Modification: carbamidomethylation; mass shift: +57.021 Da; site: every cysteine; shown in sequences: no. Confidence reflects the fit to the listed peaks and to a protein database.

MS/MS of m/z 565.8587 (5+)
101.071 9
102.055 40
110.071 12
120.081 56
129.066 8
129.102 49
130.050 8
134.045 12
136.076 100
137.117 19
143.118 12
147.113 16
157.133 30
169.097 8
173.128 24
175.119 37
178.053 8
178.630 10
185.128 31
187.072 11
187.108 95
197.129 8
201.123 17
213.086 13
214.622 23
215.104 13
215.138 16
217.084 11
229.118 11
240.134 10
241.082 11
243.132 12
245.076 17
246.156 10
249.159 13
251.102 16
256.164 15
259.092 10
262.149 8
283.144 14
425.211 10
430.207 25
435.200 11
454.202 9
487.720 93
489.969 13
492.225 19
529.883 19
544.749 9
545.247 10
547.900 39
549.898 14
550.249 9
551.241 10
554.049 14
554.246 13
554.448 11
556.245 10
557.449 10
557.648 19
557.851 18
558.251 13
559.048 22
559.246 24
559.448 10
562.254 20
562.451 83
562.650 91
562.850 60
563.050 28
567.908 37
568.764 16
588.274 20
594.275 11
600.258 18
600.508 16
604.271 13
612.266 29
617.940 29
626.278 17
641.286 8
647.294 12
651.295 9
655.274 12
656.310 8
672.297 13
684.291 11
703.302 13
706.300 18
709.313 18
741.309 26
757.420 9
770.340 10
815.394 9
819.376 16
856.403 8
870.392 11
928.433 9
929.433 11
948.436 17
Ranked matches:
1) RRDYYDRGYDRGYDDRDYYSR - very strong
Chemical formula: C121H169N39O41 | Calculated monoisotopic mass: 2824.2338 Da | Precursor error: +8.2 ppm | Matched intensity: 34% | Backbone bonds with an ion: 11 of 20 | Protein: Transformer-2 protein homolog beta (TRA2B, P62995) | Protein's organism: Homo sapiens
Ions assigned:
mz,ion
136.076,imm. Y
487.720,y7++
562.650,prec-NH3^5 isotope
562.451,prec-NH3^5
562.850,prec-NH3^5 2nd isotope
175.119,y1
617.940,b14+++
563.050,prec-NH3^5 3rd isotope
430.207,y6++
214.622,b3++
588.274,y4
562.254,prec-H2O^5
703.302,y5
672.297,b10-NH3++
655.274,y10++
435.200,b6++
425.211,y3
454.202,b10+++
262.149,y2

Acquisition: The sample material stems from Homo sapiens. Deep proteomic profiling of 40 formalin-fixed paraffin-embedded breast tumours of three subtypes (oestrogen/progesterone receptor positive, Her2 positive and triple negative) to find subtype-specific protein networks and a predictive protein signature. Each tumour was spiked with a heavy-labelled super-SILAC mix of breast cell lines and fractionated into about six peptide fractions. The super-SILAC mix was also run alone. The proteins had been digested by trypsin. Precursor fragmentation: HCD.